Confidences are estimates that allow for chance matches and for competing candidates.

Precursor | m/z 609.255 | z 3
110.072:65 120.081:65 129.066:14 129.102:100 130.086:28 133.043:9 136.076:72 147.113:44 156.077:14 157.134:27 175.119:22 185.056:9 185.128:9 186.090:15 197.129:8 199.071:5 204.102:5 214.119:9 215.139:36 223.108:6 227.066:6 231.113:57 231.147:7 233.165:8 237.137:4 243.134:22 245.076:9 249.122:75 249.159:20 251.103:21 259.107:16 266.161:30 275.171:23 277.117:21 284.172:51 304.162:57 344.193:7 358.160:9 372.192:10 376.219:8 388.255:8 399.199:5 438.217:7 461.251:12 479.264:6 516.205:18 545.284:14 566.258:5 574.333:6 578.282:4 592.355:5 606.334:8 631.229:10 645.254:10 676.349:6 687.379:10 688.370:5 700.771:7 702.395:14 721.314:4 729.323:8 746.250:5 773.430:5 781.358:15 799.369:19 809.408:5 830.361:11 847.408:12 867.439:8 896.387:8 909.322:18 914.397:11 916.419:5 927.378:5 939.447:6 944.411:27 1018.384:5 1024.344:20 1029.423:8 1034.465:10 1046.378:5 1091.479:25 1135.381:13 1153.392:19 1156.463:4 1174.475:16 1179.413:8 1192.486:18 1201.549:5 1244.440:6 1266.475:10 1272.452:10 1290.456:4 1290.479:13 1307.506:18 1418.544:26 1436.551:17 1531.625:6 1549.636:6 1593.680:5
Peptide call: EFLEDYDDERDDHK
Match confidence: 99%
Could also be: -
PTMs: none | Chemical formula: C77H108N20O32 | Intensity explained: 49% | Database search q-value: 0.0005 | Source protein: RNA-binding protein 25 (LOC118276549, A0A9R0F003) | Location: 479-492 | Observed mass: 1824.743 Da
Identified fragments: y1+ (147.113), y2+ (284.172), y3+ (399.199), y6+ (799.369), y7+ (914.397), y8+ (1029.423), y9+ (1192.486), y10+ (1307.506), y11+ (1436.551), y12+ (1549.636), b2+ (277.117), y1-H2O+ (129.102), y1-NH3+ (130.086), y2-H2O+ (266.161), y6-H2O+ (781.358), y7-H2O+ (896.387), y9-H2O+ (1174.475), y10-NH3+ (1290.479), y10-H2O++ (645.254), y11-H2O+ (1418.544), y12-H2O+ (1531.625), b2-H2O+ (259.107), b3-H2O+ (372.192), a2+ (249.122), int. LED (358.160), int. DDER (516.205), immonium H (110.072), immonium F (120.081), immonium Y (136.076)

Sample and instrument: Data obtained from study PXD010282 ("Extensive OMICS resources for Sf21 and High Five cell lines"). Organisms in this study: Spodoptera frugiperda and Trichoplusia ni. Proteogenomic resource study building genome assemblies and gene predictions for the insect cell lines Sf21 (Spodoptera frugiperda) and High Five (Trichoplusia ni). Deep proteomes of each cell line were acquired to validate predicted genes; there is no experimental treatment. Sample conditions: strain: Sf21; material: cells; extract: tryptic peptides, high pH reversed-phase prefractionated; method: MaxQuant Andromeda peak list, HCD FTMS. Cleavage enzyme: trypsin. Multiply charged fragments may be listed at their singly charged m/z, since the data were charge-deconvoluted.